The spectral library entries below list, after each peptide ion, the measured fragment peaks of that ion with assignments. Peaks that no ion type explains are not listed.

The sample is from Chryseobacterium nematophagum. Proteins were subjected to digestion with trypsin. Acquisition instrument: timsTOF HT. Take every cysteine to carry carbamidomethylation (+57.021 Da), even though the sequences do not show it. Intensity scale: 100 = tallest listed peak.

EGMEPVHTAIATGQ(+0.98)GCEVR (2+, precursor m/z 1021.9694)
447.154 10 b4
620.283 17 y5
643.279 11 b6
762.324 8 b7-H2O
780.336 42 b7
806.342 27 y7
863.416 20 y16^2
881.380 21 b8
907.391 26 y8
952.416 18 b9
978.428 41 y9
1065.495 14 b10
1162.546 16 y11
1263.597 11 y12
1264.598 12 y12+i
1400.668 31 y13
1578.767 13 y15-H2O
1596.782 100 y15
1913.870 14 y18
Match confidence: 0.95